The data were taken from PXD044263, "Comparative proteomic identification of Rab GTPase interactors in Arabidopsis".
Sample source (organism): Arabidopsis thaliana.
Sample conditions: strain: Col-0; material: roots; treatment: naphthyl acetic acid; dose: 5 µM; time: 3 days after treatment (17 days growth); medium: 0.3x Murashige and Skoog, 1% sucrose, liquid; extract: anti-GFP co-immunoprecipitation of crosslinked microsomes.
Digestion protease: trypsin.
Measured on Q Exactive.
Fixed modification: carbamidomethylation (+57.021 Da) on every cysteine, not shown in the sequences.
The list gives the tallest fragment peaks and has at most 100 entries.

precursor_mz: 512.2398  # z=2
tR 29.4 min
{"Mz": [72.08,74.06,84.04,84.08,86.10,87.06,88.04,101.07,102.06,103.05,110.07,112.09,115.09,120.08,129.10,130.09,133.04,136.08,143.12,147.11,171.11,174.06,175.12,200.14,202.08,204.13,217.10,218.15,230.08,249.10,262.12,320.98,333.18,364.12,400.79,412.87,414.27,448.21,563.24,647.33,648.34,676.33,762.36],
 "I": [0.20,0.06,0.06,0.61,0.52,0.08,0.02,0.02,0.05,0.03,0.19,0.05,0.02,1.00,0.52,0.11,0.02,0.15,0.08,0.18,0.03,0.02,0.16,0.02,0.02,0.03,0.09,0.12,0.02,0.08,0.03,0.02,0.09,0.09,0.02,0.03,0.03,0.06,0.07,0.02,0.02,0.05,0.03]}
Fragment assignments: imm. K-NH3 84.08, imm. L/I 86.10, imm. N 87.06, imm. D 88.04, imm. F 120.08, y1-H2O 129.10, y1-NH3 130.09, y1 147.11, y2-H2O 200.14, int. SN 202.08, y2 218.15, int. ND 230.08, b2 262.12, y3 333.18, y7 762.36
Proposed sequence: FNDSNIDAK 99%
PTMs: none | Formula: C43H66N12O17 | Calculated monoisotopic mass: 1022.4669 Da | Matched intensity: 66% | Bonds covered: 4 of 8 | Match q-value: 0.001 | Measured neutral mass: 1022.465 Da | Residues the ladder does not order: F1-N2, D3-I6